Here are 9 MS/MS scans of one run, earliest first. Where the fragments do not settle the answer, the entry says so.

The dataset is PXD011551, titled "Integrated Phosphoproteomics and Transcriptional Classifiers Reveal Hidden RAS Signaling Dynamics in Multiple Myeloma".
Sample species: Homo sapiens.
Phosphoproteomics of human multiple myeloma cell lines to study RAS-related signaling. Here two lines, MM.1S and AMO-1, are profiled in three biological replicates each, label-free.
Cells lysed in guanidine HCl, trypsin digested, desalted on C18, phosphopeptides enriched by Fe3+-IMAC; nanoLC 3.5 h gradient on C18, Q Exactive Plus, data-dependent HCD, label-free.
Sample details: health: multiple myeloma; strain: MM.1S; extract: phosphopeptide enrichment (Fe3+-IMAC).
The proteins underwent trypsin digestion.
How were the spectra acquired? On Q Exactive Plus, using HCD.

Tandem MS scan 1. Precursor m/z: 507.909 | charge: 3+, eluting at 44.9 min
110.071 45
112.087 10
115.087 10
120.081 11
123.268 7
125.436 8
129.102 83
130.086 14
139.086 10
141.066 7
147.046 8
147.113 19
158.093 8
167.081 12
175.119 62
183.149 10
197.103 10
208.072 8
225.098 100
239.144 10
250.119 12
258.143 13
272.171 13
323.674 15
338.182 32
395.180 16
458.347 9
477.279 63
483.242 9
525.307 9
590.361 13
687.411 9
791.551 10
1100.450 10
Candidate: SHISDQS(+79.97)PLSSKR
Estimated confidence: probable, 85%
Lower-ranked matches: SHIS(+79.97)DQSPLSSKR - unlikely, 15%
Modified residues: phosphorylation on S7
Monoisotopic mass: 1520.6984 Da
Bonds covered: 6 of 12
Observed mass: 1520.705 Da
Fragment assignments for the first candidate:
110.071 45 H immonium
112.087 10 R-NH3 immonium
115.087 10 n/a
120.081 11 n/a
123.268 7 n/a
125.436 8 n/a
129.102 83 n/a
130.086 14 n/a
139.086 10 n/a
141.066 7 n/a
147.046 8 n/a
147.113 19 n/a
158.093 8 y1-NH3
167.081 12 n/a
175.119 62 y1
183.149 10 n/a
197.103 10 a2
208.072 8 n/a
225.098 100 b2
239.144 10 y4++
250.119 12 n/a
258.143 13 n/a
272.171 13 n/a
323.674 15 n/a
338.182 32 b3
395.180 16 n/a
458.347 9 n/a
477.279 63 y4
483.242 9 n/a
525.307 9 n/a
590.361 13 y5
687.411 9 y6
791.551 10 n/a
1100.450 10 n/a

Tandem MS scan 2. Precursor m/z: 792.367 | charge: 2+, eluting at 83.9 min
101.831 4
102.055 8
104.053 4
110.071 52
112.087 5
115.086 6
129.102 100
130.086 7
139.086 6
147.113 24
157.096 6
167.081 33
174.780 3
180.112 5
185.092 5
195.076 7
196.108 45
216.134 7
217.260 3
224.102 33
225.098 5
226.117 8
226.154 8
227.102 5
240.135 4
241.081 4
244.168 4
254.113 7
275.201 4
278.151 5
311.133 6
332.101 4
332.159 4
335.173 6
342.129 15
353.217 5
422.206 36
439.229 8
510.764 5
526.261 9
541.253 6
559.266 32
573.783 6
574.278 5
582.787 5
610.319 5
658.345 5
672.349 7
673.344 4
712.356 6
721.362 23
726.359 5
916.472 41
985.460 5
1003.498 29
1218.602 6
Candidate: TS(+79.97)PSKSPFLHSGMK
Estimated confidence: probable, 85%
Lower-ranked matches: T(+79.97)SPSKSPFLHSGMK - unlikely, 15%
Modified residues: phosphorylation on S2
Monoisotopic mass: 1582.7215 Da
Bonds covered: 9 of 13
Observed mass: 1582.719 Da
Fragment assignments for the first candidate:
101.831 4 n/a
102.055 8 n/a
104.053 4 M immonium
110.071 52 H immonium
112.087 5 n/a
115.086 6 n/a
129.102 100 y1-H2O
130.086 7 y1-NH3
139.086 6 n/a
147.113 24 y1
157.096 6 n/a
167.081 33 n/a
174.780 3 n/a
180.112 5 n/a
185.092 5 n/a
195.076 7 n/a
196.108 45 n/a
216.134 7 n/a
217.260 3 n/a
224.102 33 n/a
225.098 5 n/a
226.117 8 n/a
226.154 8 n/a
227.102 5 n/a
240.135 4 n/a
241.081 4 n/a
244.168 4 n/a
254.113 7 n/a
275.201 4 n/a
278.151 5 y2
311.133 6 n/a
332.101 4 n/a
332.159 4 internal SPF
335.173 6 y3
342.129 15 n/a
353.217 5 n/a
422.206 36 y4
439.229 8 n/a
510.764 5 n/a
526.261 9 n/a
541.253 6 y5-H2O
559.266 32 y5
573.783 6 n/a
574.278 5 n/a
582.787 5 n/a
610.319 5 n/a
658.345 5 y12++
672.349 7 y6
673.344 4 n/a
712.356 6 n/a
721.362 23 n/a
726.359 5 n/a
916.472 41 y8
985.460 5 n/a
1003.498 29 y9
1218.602 6 n/a

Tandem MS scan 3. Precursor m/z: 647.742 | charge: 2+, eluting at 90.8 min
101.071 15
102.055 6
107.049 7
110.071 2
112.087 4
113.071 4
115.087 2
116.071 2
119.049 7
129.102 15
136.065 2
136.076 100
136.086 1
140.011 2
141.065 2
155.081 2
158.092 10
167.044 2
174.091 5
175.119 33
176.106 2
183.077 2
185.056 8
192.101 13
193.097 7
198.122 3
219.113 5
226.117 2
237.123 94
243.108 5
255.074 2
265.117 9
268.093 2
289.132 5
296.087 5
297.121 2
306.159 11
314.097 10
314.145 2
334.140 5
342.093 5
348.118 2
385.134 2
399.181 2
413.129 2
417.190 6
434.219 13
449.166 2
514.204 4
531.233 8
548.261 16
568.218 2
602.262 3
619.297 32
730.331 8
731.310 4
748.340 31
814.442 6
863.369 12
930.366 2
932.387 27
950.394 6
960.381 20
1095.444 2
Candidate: TYS(+79.97)DEANQMR
Estimated confidence: confident, 98%
Modified residues: phosphorylation on S3
Monoisotopic mass: 1293.4697 Da
Bonds covered: 8 of 9
Observed mass: 1293.469 Da
Fragment assignments:
101.071 15 Q immonium
102.055 6 E immonium
107.049 7 n/a
110.071 2 n/a
112.087 4 R-NH3 immonium
113.071 4 n/a
115.087 2 n/a
116.071 2 n/a
119.049 7 n/a
129.102 15 n/a
136.065 2 n/a
136.076 100 Y immonium
136.086 1 n/a
140.011 2 n/a
141.065 2 n/a
155.081 2 n/a
158.092 10 y1-NH3
167.044 2 n/a
174.091 5 n/a
175.119 33 y1
176.106 2 n/a
183.077 2 n/a
185.056 8 n/a
192.101 13 n/a
193.097 7 n/a
198.122 3 n/a
219.113 5 n/a
226.117 2 n/a
237.123 94 a2
243.108 5 internal NQ
255.074 2 n/a
265.117 9 b2
268.093 2 n/a
289.132 5 y2-NH3
296.087 5 n/a
297.121 2 n/a
306.159 11 y2
314.097 10 n/a
314.145 2 internal ANQ
334.140 5 b3-H3PO4
342.093 5 n/a
348.118 2 n/a
385.134 2 n/a
399.181 2 n/a
413.129 2 n/a
417.190 6 y3-NH3
434.219 13 y3
449.166 2 b4-H3PO4
514.204 4 n/a
531.233 8 y4-NH3
548.261 16 y4
568.218 2 n/a
602.262 3 n/a
619.297 32 y5
730.331 8 y6-H2O
731.310 4 y6-NH3
748.340 31 y6
814.442 6 n/a
863.369 12 y7
930.366 2 n/a
932.387 27 y8-H3PO4
950.394 6 n/a
960.381 20 n/a
1095.444 2 y9-H3PO4

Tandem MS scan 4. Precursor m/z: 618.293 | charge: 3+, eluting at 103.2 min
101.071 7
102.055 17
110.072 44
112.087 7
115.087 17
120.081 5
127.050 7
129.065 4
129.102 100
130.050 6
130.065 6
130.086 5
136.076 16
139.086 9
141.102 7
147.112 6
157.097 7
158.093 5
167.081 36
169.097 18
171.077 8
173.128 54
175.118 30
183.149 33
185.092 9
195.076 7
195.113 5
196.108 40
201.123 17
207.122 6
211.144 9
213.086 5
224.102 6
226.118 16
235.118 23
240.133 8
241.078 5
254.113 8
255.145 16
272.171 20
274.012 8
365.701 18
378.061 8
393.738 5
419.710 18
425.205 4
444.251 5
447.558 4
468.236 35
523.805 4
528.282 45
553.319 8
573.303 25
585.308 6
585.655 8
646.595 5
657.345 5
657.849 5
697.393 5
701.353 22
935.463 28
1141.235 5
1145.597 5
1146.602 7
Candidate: TS(+79.97)PSSPAPLPHQEATPR
Estimated confidence: likely, 65%
Lower-ranked matches: TSPSS(+79.97)PAPLPHQEATPR - unlikely, 20%; TSPS(+79.97)SPAPLPHQEATPR - unlikely, 10%
Observed mass: 1851.857 Da
Fragment assignments for the first candidate:
101.071 7 Q immonium
102.055 17 E immonium
110.072 44 H immonium
112.087 7 R-NH3 immonium
115.087 17 n/a
120.081 5 n/a
127.050 7 n/a
129.065 4 n/a
129.102 100 n/a
130.050 6 n/a
130.065 6 n/a
130.086 5 n/a
136.076 16 n/a
139.086 9 n/a
141.102 7 n/a
147.112 6 n/a
157.097 7 n/a
158.093 5 y1-NH3
167.081 36 n/a
169.097 18 n/a
171.077 8 b2-H3PO4
173.128 54 n/a
175.118 30 y1
183.149 33 n/a
185.092 9 n/a
195.076 7 n/a
195.113 5 n/a
196.108 40 n/a
201.123 17 n/a
207.122 6 n/a
211.144 9 n/a
213.086 5 n/a
224.102 6 n/a
226.118 16 n/a
235.118 23 n/a
240.133 8 n/a
241.078 5 n/a
254.113 8 n/a
255.145 16 y2-NH3
272.171 20 y2
274.012 8 n/a
365.701 18 n/a
378.061 8 n/a
393.738 5 n/a
419.710 18 y7++
425.205 4 n/a
444.251 5 y4
447.558 4 n/a
468.236 35 y8++
523.805 4 n/a
528.282 45 n/a
553.319 8 n/a
573.303 25 y5
585.308 6 n/a
585.655 8 n/a
646.595 5 n/a
657.345 5 y12++
657.849 5 y12++ isotope
697.393 5 n/a
701.353 22 y6
935.463 28 y8
1141.235 5 n/a
1145.597 5 y10
1146.602 7 y10 isotope

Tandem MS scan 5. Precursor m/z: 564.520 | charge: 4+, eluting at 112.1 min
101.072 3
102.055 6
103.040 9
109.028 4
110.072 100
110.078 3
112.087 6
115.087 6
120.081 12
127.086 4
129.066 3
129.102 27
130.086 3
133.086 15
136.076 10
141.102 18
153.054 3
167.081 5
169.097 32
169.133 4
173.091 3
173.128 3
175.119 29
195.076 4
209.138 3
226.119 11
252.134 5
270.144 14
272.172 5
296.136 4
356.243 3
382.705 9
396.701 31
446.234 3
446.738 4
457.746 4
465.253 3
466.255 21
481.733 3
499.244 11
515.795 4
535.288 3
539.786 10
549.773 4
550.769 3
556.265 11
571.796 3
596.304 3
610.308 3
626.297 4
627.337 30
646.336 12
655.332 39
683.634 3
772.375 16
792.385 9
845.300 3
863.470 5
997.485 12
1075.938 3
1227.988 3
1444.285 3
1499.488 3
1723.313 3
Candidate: RGPGMGVHVPATPQGS(+79.97)PMKDR
Estimated confidence: probable, 95%
Modified residues: phosphorylation on S16
Monoisotopic mass: 2254.0500 Da
Bonds covered: 7 of 20
Observed mass: 2254.051 Da
Fragment assignments:
101.072 3 Q immonium
102.055 6 n/a
103.040 9 n/a
109.028 4 n/a
110.072 100 H immonium
110.078 3 n/a
112.087 6 R-NH3 immonium
115.087 6 n/a
120.081 12 n/a
127.086 4 n/a
129.066 3 n/a
129.102 27 n/a
130.086 3 n/a
133.086 15 n/a
136.076 10 n/a
141.102 18 internal PA-CO
153.054 3 n/a
167.081 5 n/a
169.097 32 internal PA
169.133 4 n/a
173.091 3 internal AT
173.128 3 n/a
175.119 29 y1
195.076 4 n/a
209.138 3 n/a
226.119 11 internal PQ
252.134 5 internal PAT-H2O
270.144 14 internal PAT
272.172 5 n/a
296.136 4 n/a
356.243 3 n/a
382.705 9 n/a
396.701 31 b8++
446.234 3 b9++
446.738 4 n/a
457.746 4 n/a
465.253 3 n/a
466.255 21 n/a
481.733 3 n/a
499.244 11 b5
515.795 4 n/a
535.288 3 n/a
539.786 10 n/a
549.773 4 y10-H3PO4++
550.769 3 n/a
556.265 11 b6
571.796 3 b12-H2O++
596.304 3 n/a
610.308 3 n/a
626.297 4 n/a
627.337 30 a7
646.336 12 y5
655.332 39 b7
683.634 3 n/a
772.375 16 y7-H3PO4
792.385 9 b8
845.300 3 n/a
863.470 5 n/a
997.485 12 y9-H3PO4
1075.938 3 n/a
1227.988 3 n/a
1444.285 3 n/a
1499.488 3 n/a
1723.313 3 n/a

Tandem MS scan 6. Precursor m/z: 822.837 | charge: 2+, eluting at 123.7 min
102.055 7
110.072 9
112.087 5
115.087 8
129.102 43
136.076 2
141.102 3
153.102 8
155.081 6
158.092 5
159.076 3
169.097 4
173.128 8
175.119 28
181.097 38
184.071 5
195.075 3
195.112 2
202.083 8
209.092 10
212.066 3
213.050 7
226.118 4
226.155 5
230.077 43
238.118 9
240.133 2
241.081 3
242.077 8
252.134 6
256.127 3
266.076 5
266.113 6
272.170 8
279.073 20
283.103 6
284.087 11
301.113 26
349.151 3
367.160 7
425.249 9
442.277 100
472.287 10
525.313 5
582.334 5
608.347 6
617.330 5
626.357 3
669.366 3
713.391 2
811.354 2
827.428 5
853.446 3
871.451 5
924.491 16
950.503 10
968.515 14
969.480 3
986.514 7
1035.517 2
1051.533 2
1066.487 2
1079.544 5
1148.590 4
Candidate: NDAPT(+79.97)PGTSTT(+79.97)PGLR
Estimated confidence: probable, 90%
Modified residues: phosphorylation on T5 and phosphorylation on T11
Monoisotopic mass: 1643.6593 Da
Bonds covered: 5 of 14
Observed mass: 1643.659 Da
Fragment assignments:
102.055 7 n/a
110.072 9 n/a
112.087 5 R-NH3 immonium
115.087 8 n/a
129.102 43 n/a
136.076 2 n/a
141.102 3 internal AP-CO
153.102 8 n/a
155.081 6 internal PG
158.092 5 y1-NH3
159.076 3 internal GT
169.097 4 internal AP
173.128 8 n/a
175.119 28 y1
181.097 38 n/a
184.071 5 n/a
195.075 3 n/a
195.112 2 n/a
202.083 8 a2
209.092 10 n/a
212.066 3 b2-H2O
213.050 7 b2-NH3
226.118 4 n/a
226.155 5 n/a
230.077 43 b2
238.118 9 internal PGT-H2O
240.133 2 n/a
241.081 3 n/a
242.077 8 n/a
252.134 6 n/a
256.127 3 internal PGT
266.076 5 n/a
266.113 6 n/a
272.170 8 n/a
279.073 20 internal PT(+79.97)
283.103 6 b3-H2O
284.087 11 b3-NH3
301.113 26 b3
349.151 3 n/a
367.160 7 n/a
425.249 9 y4-NH3
442.277 100 y4
472.287 10 n/a
525.313 5 y5-H3PO4
582.334 5 n/a
608.347 6 n/a
617.330 5 n/a
626.357 3 y6-H3PO4
669.366 3 n/a
713.391 2 y7-H3PO4
811.354 2 n/a
827.428 5 n/a
853.446 3 n/a
871.451 5 n/a
924.491 16 n/a
950.503 10 n/a
968.515 14 y10-H3PO4
969.480 3 n/a
986.514 7 n/a
1035.517 2 n/a
1051.533 2 n/a
1066.487 2 y10
1079.544 5 n/a
1148.590 4 n/a

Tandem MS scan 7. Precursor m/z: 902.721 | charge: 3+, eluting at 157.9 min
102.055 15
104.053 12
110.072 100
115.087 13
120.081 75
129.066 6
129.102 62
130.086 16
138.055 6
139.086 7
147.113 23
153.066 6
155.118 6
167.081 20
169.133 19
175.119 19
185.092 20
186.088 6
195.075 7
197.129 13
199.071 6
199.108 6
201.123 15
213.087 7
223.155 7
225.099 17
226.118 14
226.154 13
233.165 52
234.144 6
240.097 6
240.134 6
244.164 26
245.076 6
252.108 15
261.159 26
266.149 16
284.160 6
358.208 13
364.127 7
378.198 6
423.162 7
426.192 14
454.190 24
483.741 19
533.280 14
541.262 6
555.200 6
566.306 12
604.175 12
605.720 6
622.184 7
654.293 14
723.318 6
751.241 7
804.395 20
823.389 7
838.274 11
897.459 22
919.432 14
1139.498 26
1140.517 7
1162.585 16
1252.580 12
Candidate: HSS(+79.97)ETFSSTTTVTPVS(+79.97)PSFAHNPK
Estimated confidence: likely, 70%
Lower-ranked matches: HSSET(+79.97)FSSTTTVTPVS(+79.97)PSFAHNPK - unlikely, 5%
Observed mass: 2705.141 Da
Fragment assignments for the first candidate:
102.055 15 E immonium
104.053 12 n/a
110.072 100 H immonium
115.087 13 n/a
120.081 75 F immonium
129.066 6 n/a
129.102 62 y1-H2O
130.086 16 y1-NH3
138.055 6 n/a
139.086 7 n/a
147.113 23 y1
153.066 6 n/a
155.118 6 n/a
167.081 20 internal PS-H2O
169.133 19 internal PV-CO
175.119 19 n/a
185.092 20 internal PS
186.088 6 n/a
195.075 7 n/a
197.129 13 internal PV
199.071 6 n/a
199.108 6 internal TP
201.123 15 internal TV
213.087 7 n/a
223.155 7 n/a
225.099 17 b2
226.118 14 n/a
226.154 13 y2-H2O
233.165 52 n/a
234.144 6 n/a
240.097 6 n/a
240.134 6 n/a
244.164 26 y2
245.076 6 n/a
252.108 15 internal HN
261.159 26 n/a
266.149 16 n/a
284.160 6 n/a
358.208 13 y3
364.127 7 internal PVS(+79.97)
378.198 6 n/a
423.162 7 b4-H3PO4
426.192 14 n/a
454.190 24 n/a
483.741 19 y9-H3PO4++
533.280 14 y10-H3PO4++
541.262 6 n/a
555.200 6 n/a
566.306 12 y5
604.175 12 b5-H2O
605.720 6 n/a
622.184 7 b5
654.293 14 n/a
723.318 6 n/a
751.241 7 b6-H2O
804.395 20 n/a
823.389 7 y15-NH3++
838.274 11 b7-H2O
897.459 22 y8
919.432 14 n/a
1139.498 26 n/a
1140.517 7 n/a
1162.585 16 n/a
1252.580 12 n/a

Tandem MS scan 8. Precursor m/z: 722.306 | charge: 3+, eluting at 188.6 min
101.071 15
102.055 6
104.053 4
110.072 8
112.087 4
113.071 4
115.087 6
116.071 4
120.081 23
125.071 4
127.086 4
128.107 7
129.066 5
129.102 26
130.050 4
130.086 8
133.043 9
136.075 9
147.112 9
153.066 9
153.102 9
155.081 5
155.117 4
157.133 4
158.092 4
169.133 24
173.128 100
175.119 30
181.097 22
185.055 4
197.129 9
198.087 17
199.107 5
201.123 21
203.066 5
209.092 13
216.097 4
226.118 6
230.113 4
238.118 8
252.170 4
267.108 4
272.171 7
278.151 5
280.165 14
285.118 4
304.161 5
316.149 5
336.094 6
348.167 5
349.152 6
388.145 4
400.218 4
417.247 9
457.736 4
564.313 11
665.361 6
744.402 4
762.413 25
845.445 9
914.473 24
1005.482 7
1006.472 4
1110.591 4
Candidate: TVDSQGPT(+79.97)PVC(+57.02)T(+79.97)PTFLER
Estimated confidence: likely, 80%
Lower-ranked matches: TVDS(+79.97)QGPTPVC(+57.02)T(+79.97)PTFLER - unlikely, 20%
Observed mass: 2163.896 Da
Fragment assignments for the first candidate:
101.071 15 Q immonium
102.055 6 E immonium
104.053 4 n/a
110.072 8 n/a
112.087 4 R-NH3 immonium
113.071 4 n/a
115.087 6 n/a
116.071 4 n/a
120.081 23 F immonium
125.071 4 n/a
127.086 4 internal GP-CO
128.107 7 n/a
129.066 5 n/a
129.102 26 n/a
130.050 4 n/a
130.086 8 n/a
133.043 9 C(cam) immonium
136.075 9 n/a
147.112 9 n/a
153.066 9 n/a
153.102 9 n/a
155.081 5 internal GP
155.117 4 n/a
157.133 4 n/a
158.092 4 y1-NH3
169.133 24 internal PV-CO
173.128 100 a2
175.119 30 y1
181.097 22 internal PT-H2O
185.055 4 internal DS-H2O
197.129 9 internal PV
198.087 17 internal SQ-H2O
199.107 5 internal PT
201.123 21 b2
203.066 5 internal DS
209.092 13 n/a
216.097 4 internal SQ
226.118 6 n/a
230.113 4 n/a
238.118 8 n/a
252.170 4 n/a
267.108 4 n/a
272.171 7 n/a
278.151 5 n/a
280.165 14 n/a
285.118 4 n/a
304.161 5 y2
316.149 5 b3
336.094 6 internal GPT(+79.97)
348.167 5 n/a
349.152 6 n/a
388.145 4 internal DSQG
400.218 4 y3-NH3
417.247 9 y3
457.736 4 n/a
564.313 11 y4
665.361 6 y5
744.402 4 y6-H2O
762.413 25 y6
845.445 9 y7-H3PO4
914.473 24 n/a
1005.482 7 y8-H3PO4
1006.472 4 n/a
1110.591 4 n/a

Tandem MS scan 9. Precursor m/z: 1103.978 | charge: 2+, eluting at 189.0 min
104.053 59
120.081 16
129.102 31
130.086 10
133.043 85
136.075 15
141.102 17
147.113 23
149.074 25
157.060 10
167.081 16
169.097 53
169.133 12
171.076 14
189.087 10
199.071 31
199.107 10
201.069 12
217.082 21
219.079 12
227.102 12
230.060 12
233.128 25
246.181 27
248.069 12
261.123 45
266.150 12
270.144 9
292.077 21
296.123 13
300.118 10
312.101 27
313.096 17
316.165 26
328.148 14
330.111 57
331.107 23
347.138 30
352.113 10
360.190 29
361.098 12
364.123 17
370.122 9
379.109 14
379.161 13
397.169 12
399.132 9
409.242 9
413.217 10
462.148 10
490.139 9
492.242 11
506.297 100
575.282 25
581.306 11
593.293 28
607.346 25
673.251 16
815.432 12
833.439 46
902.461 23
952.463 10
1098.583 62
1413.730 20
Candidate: ESMC(+57.02)STPAFPVS(+79.97)PETPYVK
Estimated confidence: confident, 99%
Modified residues: carbamidomethylation on C4 and phosphorylation on S12
Monoisotopic mass: 2205.9364 Da
Bonds covered: 7 of 18
Observed mass: 2205.941 Da
Fragment assignments:
104.053 59 M immonium
120.081 16 F immonium
129.102 31 y1-H2O
130.086 10 y1-NH3
133.043 85 C(cam) immonium
136.075 15 Y immonium
141.102 17 internal PA-CO
147.113 23 y1
149.074 25 n/a
157.060 10 n/a
167.081 16 n/a
169.097 53 internal PA
169.133 12 n/a
171.076 14 n/a
189.087 10 a2
199.071 31 b2-H2O
199.107 10 internal TP
201.069 12 internal SM-H2O
217.082 21 b2
219.079 12 internal SM
227.102 12 internal PE
230.060 12 internal C(+57.02)S-H2O
233.128 25 internal PY-CO
246.181 27 y2
248.069 12 internal C(+57.02)S
261.123 45 internal PY
266.150 12 n/a
270.144 9 internal TPA
292.077 21 internal MC(+57.02)
296.123 13 n/a
300.118 10 n/a
312.101 27 n/a
313.096 17 n/a
316.165 26 internal PAF
328.148 14 internal PET
330.111 57 b3-H2O
331.107 23 n/a
347.138 30 n/a
352.113 10 n/a
360.190 29 internal PYV
361.098 12 internal SMC(+57.02)-H2O
364.123 17 n/a
370.122 9 n/a
379.109 14 internal SMC(+57.02)
379.161 13 n/a
397.169 12 n/a
399.132 9 n/a
409.242 9 y3
413.217 10 internal PAFP
462.148 10 n/a
490.139 9 b4-H2O
492.242 11 n/a
506.297 100 y4
575.282 25 n/a
581.306 11 n/a
593.293 28 n/a
607.346 25 y5
673.251 16 n/a
815.432 12 y7-H2O
833.439 46 y7
902.461 23 y8-H3PO4
952.463 10 n/a
1098.583 62 y10-H3PO4
1413.730 20 y13-H3PO4